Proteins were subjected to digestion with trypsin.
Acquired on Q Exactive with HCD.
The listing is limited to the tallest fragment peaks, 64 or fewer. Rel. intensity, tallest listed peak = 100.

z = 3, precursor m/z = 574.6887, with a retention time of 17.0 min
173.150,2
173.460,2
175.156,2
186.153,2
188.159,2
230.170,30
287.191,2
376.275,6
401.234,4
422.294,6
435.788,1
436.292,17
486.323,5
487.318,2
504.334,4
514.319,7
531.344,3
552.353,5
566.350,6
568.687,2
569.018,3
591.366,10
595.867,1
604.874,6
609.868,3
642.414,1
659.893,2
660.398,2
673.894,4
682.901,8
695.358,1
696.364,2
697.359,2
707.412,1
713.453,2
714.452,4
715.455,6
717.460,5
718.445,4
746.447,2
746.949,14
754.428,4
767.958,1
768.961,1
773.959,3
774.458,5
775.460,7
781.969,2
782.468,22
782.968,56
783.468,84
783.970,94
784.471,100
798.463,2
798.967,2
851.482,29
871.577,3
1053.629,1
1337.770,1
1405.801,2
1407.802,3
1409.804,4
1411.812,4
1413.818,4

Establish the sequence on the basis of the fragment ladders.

Given a precursor m/z of 574.6887 and a charge of 3+, the neutral mass equals 1721.044 Da.

Stepping through the y ions from the C-terminus, beginning from water plus a proton (19.018):
y1 376.275: +357.257 = K(+229.16)
y2 504.334: +128.059 = Q
y3 591.366: +87.032 = S
y4 754.428: +163.062 = Y
y5 851.482: +97.054 = P
Gap from the last y ion to MH+: 870.57 = a gap, left open

Stepping through the b ions from the N-terminus, beginning from a proton (1.007):
b1 287.191: +286.184 = G with the terminal +229.16
b ion 401.234: +114.043 = maybe N, or G + G
b ion 514.319: +113.085 = L/I
b ion 871.577: +357.258 = K(+229.16)

Reading, N- to C-terminus: (tmt)-G[gap 114.043]LK(tmt)PYSQK(tmt) (unresolved stretches are given as masses). Each L may be isoleucine.

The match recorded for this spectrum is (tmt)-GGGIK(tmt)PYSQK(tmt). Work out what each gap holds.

The gap of 114.043 is GG, calculated 114.043.
Total: 1721.044 Da calculated, 1721.044 Da from the precursor.

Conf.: confident, 99%
Marked peaks: 230.170: intact tag, 287.191: b1, 376.275: y1, 401.234: b3, 436.292: b5(2+), 486.323: y2-18, 504.334: y2, 514.319: b4, 566.350: b7(2+), 568.687: prec-18(3+), 569.018: prec-17(3+), 591.366: y3, 595.867: y6-18(2+), 604.874: y6(2+), 609.868: b8(2+), 673.894: b9(2+), 754.428: y4, 851.482: y5, 871.577: b5